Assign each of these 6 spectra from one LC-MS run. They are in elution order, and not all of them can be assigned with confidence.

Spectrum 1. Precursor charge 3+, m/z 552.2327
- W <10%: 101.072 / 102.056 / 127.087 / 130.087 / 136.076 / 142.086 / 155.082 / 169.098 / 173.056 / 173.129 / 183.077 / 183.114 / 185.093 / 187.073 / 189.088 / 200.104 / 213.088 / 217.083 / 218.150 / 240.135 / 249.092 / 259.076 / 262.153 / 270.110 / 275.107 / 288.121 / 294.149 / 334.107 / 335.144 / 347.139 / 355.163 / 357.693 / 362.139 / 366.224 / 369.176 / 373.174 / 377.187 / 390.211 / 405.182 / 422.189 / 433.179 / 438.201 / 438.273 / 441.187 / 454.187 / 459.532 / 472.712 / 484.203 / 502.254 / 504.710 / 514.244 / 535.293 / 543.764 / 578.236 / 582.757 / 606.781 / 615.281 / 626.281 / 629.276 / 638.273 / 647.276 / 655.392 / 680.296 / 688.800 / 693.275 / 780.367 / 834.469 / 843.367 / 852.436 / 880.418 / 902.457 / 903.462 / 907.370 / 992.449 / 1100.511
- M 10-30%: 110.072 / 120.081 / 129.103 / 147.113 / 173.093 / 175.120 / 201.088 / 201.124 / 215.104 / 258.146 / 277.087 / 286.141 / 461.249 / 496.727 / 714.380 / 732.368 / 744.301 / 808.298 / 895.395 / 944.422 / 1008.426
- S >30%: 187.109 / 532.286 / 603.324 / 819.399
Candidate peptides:
1) DVM[+15.9949]EGVTVDDHMM[+31.9898]K: toss-up
2) DVM[+15.9949]EGVTVDDHM[+31.9898]MK: toss-up
From protein: DBIRD complex subunit ZNF326 (ZNF326, Q5BKZ1)
Ions assigned (first sequence): y1 +K (147.113); y3 +MM[+31.9898] (441.187); y4 +H (578.236); y5 +D (693.275); y5++ (347.139); y6 +D (808.298); y7 +V (907.370); y7++ (454.187); y8 +T (1008.426); y8++ (504.710); y10++ +GV (582.757); b2 +DV (215.104); b3 +M[+15.9949] (362.139); b6 +EGV (647.276); y1-H2O (129.103); y1-NH3 (130.087); y11-H2O++ (638.273); b5-CH4SO (484.203); a2 (187.109); internal GVT-H2O (240.135); internal GVT (258.146); internal EGV (286.141); internal M[+15.9949]EG (334.107); internal VM[+15.9949]EG (433.179); immonium E (102.056); immonium H (110.072)

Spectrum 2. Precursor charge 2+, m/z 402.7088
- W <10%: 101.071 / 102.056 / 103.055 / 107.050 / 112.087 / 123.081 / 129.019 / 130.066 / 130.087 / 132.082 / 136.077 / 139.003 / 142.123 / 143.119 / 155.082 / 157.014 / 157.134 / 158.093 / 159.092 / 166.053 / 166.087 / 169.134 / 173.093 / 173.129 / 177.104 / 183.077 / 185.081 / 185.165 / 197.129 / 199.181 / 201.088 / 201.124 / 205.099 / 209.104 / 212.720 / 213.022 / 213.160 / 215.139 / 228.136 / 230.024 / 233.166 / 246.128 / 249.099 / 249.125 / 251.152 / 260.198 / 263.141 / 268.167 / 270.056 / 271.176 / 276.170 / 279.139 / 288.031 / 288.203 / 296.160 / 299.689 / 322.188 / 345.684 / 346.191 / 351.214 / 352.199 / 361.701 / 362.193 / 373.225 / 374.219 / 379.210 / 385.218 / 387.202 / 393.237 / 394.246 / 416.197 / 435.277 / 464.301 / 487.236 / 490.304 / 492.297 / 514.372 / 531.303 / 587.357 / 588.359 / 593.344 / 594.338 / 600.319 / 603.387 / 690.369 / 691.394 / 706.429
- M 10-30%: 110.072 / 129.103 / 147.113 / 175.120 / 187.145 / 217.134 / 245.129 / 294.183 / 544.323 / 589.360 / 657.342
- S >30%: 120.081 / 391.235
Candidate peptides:
1) FGLAHLM[+15.9949]: very likely
Formula: C37H57N9O9S | Intensity explained: 32% | From protein: Ubiquitin-fold modifier-conjugating enzyme 1 (UFC1, Q9Y3C8)
Ions assigned: y1 +M[+15.9949] (166.053); y2 +L (279.139); y3 +H (416.197); y4 +A (487.236); y5 +L (600.319); y6 +G (657.342); b2 +FG (205.099); y1-CH4SO (102.056); y2-CH4SO (215.139); y3-CH4SO (352.199); y6-CH4SO (593.344); a2 (177.104); internal LAH (322.188); internal GLAH (379.210); internal LAHL (435.277); immonium H (110.072); immonium F (120.081)

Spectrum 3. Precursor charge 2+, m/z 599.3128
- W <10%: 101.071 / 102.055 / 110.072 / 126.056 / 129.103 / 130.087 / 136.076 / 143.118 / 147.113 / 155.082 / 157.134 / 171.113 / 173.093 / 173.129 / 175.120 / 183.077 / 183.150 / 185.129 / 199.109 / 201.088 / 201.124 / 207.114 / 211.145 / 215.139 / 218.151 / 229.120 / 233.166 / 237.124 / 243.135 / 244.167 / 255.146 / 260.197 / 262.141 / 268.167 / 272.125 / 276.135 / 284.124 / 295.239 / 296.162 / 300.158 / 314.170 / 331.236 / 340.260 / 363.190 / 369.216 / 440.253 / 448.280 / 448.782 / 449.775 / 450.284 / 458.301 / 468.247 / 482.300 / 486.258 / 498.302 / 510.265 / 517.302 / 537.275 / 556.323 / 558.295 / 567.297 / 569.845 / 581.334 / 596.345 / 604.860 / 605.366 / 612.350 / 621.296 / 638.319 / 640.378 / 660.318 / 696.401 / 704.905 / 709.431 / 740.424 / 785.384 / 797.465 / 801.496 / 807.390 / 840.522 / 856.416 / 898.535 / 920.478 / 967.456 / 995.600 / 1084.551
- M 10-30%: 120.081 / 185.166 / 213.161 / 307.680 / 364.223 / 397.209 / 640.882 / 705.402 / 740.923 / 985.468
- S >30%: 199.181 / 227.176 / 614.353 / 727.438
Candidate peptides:
1) LVQ[+0.9840]AFQFTDK: very likely
Formula: C56H84N12O17 | Intensity explained: 15% | From protein: Peroxiredoxin-1 (PRDX1, Q06830)
Ions assigned: y1 +K (147.113); y2 +D (262.141); y3 +T (363.190); y4 +F (510.265); y5 +Q (638.319); y6 +F (785.384); y7 +A (856.416); y8 +Q[+0.9840] (985.468); y9 +V (1084.551); b2 +LV (213.161); y1-H2O (129.103); y1-NH3 (130.087); y5-NH3 (621.296); y8-H2O (967.456); a2 (185.166); immonium Q (101.071); immonium F (120.081)

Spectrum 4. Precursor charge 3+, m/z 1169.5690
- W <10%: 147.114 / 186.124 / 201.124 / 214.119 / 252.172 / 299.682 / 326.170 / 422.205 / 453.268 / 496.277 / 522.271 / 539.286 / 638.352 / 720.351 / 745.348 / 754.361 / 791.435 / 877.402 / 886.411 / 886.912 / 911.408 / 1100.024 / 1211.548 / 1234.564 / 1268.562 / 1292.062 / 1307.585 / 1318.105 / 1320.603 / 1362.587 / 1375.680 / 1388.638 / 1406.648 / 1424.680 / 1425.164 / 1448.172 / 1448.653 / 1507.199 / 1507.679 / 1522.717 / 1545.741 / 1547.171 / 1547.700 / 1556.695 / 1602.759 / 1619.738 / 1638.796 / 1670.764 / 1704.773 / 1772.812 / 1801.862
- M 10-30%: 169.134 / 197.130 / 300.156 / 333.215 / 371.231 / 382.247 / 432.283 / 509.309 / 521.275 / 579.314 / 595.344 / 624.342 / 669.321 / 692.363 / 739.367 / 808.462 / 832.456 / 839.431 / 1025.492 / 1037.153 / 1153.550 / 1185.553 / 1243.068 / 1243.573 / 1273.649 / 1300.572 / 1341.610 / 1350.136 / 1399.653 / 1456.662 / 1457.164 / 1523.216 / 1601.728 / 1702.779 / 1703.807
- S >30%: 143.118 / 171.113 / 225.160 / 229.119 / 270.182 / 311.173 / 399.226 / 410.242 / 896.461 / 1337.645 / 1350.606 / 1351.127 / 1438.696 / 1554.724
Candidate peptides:
1) GLVEPVNVVDN[+0.9840]GDGTHTVTYTPSQEGPYM[+15.9949]VSVK: very likely
Formula: C152H236N38O55S | Intensity explained: 68% | From protein: Filamin-B (FLNB, O75369)
Ions assigned: y1 +K (147.114); y3 +SV (333.215); y4 +V (432.283); y5 +M[+15.9949] (579.314); y7 +PY (839.431); y8 +G (896.461); y9 +E (1025.492); y10 +Q (1153.550); y12 +PS (1337.645); y12++ (669.321); y13 +T (1438.696); y14 +Y (1601.728); y15 +T (1702.779); y16 +V (1801.862); y22++ (1185.553); y23++ +N[+0.9840] (1243.068); y24++ +D (1300.572); y25++ +V (1350.136); y26++ +V (1399.653); y27++ +N (1456.662); y29++ +PV (1554.724); b2 +GL (171.113); b3 +V (270.182); b4 +E (399.226); b5 +P (496.277); b6 +V (595.344); b8 +NV (808.462); y8-CH4SO (832.456); y12-CH4SO (1273.649); y12-NH3 (1320.603); y15-CH4SO (1638.796); y23-NH3++ (1234.564); y24-NH3++ (1292.062); y25-NH3++ (1341.610); y27-CH4SO++ (1424.680); y27-NH3++ (1448.172); y29-H2O++ (1545.741); b3-H2O (252.172); b7-NH3 (692.363); b8-NH3 (791.435); a2 (143.118); a4 (371.231); internal PV-CO (169.134); internal VN-CO (186.124); internal PV (197.130); internal TV (201.124); internal VN (214.119); internal VE (229.119); internal PVN (311.173); internal VEP (326.170); internal PVNV (410.242); internal PVNVV (509.309); y23++ M+1 (1243.573); y27++ M+1 (1457.164)

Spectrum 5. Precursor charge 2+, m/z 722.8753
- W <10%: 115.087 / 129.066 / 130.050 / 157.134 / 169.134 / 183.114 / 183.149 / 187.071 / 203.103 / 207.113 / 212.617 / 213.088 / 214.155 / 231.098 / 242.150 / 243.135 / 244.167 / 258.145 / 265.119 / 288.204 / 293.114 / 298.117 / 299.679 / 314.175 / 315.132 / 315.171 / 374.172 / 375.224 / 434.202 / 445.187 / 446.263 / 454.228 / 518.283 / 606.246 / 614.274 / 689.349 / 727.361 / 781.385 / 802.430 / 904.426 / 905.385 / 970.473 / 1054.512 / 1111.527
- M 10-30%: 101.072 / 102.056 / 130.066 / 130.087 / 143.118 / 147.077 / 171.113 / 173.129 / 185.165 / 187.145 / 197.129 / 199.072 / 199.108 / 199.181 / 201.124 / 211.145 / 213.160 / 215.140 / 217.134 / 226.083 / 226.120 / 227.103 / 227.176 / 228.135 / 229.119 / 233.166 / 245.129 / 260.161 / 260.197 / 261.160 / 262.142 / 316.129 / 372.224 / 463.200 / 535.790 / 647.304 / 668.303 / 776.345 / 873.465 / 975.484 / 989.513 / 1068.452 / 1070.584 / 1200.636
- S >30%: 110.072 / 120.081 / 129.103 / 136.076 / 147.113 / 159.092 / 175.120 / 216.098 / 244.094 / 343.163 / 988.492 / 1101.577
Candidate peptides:
1) NEVIDALNEAIDK with an M+1 precursor: near certain
Formula: C61H102N16O24 | Intensity explained: 29% | From protein: DNA ligase 4 (LIG4, P49917)
Ions assigned: y1 +K (147.113); y2 +D (262.142); y3 +I (375.224); y4 +A (446.263); y6 +NE (689.349); y7 +L (802.430); y8 +A (873.465); y9 +D (988.492); y10 +I (1101.577); y11 +V (1200.636); b2 +NE (244.094); b3 +V (343.163); y1-H2O (129.103); y1-NH3 (130.087); y9-H2O (970.473); b2-H2O (226.083); a2 (216.098); a3 (315.171); internal NEA (315.132); immonium E (102.056)

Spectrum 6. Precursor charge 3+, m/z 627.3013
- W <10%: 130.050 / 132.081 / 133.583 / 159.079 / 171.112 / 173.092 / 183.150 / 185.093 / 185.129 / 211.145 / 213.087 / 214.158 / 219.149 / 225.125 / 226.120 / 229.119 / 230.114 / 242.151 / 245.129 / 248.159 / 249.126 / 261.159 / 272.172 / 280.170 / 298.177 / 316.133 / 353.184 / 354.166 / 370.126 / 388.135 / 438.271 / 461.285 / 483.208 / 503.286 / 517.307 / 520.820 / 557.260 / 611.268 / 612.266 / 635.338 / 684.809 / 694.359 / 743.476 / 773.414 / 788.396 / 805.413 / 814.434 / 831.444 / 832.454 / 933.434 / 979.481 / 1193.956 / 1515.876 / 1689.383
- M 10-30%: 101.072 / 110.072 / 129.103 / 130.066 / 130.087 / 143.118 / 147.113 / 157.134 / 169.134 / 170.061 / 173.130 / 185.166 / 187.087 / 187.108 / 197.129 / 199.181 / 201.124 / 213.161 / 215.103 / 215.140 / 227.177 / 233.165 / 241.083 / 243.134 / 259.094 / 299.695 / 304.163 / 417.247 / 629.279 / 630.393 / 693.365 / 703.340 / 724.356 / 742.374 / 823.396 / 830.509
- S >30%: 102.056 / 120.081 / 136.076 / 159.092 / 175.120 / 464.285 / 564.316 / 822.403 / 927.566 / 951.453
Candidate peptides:
1) QIEEELWEEEFIER with an M+1 precursor: near certain
Formula: C84H123N19O30 | Intensity explained: 34% | From protein: Polyadenylate-binding protein-interacting protein 2 (PAIP2, Q9BPZ3)
Ions assigned: y1 +R (175.120); y2 +E (304.163); y3 +I (417.247); y4 +F (564.316); y5 +E (693.365); y6 +E (822.403); y7 +E (951.453); b2 +QI (242.151); b5 +EEE (629.279); y7-H2O (933.434); b2-NH3 (225.125); b3-H2O (353.184); b3-NH3 (354.166); b4-NH3 (483.208); b5-H2O (611.268); b6-H2O (724.356); a1 (101.072); a2 (214.158); internal EEE-H2O (370.126); internal EEE (388.135); immonium E (102.056); immonium F (120.081); immonium W (159.092); b5-H2O M+1 (612.266)

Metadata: Sample origin: Homo sapiens. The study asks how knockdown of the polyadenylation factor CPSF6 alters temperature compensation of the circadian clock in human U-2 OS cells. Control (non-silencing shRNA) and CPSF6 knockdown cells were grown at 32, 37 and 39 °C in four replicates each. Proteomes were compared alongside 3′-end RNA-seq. Cells lysed in 4% SDS, reduced/alkylated, acetone-precipitated, LysC/trypsin digested, SDB-RPS StageTip cleanup; 120-min gradient on 50-cm C18 column, nanoLC 1200 coupled to Q Exactive HF-X, data-dependent top-15, label-free quantification. Conditions of this sample: strain: U-2 OS; material: cells. Enzymatic digestion was performed using trypsin. How were the ions fragmented? By HCD.